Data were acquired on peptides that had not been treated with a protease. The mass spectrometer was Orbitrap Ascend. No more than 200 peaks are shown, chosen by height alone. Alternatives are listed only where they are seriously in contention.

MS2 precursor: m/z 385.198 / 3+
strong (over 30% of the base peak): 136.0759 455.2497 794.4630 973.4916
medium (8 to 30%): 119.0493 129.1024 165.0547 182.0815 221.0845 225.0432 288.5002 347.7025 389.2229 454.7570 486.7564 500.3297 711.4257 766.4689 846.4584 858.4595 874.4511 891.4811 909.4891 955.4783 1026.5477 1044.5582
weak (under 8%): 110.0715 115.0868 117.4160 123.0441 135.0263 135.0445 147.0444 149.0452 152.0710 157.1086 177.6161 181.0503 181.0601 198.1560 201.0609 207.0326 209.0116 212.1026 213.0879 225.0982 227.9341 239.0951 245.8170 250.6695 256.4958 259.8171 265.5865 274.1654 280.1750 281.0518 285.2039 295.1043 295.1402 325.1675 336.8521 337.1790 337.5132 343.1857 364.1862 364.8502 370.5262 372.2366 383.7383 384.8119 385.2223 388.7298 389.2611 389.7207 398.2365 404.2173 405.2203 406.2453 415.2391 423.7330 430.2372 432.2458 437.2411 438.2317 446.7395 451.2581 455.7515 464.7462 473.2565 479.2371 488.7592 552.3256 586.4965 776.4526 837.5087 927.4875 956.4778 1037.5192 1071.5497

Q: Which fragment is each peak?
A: 182.0815 y1+ +Y; 285.2039 b2+ +RK; 372.2366 b3+ +S; 500.3297 b4+ +K; 250.6695 b4++; 711.4257 b6+ +PN; 858.4595 b7+ +M(+15.99); 486.7564 b8++ +N; 177.6161 b3-H2O++; 347.7025 b6-NH3++; 794.4630 b7-CH4SO+; 955.4783 b8-NH3+; 136.0759 immonium Y; 956.4778 b8-NH3+ isotope

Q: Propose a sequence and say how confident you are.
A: RKSKPNM(+15.99)NY 0.99

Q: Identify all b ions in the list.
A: b2, b3, b4, b6, b7 and b8.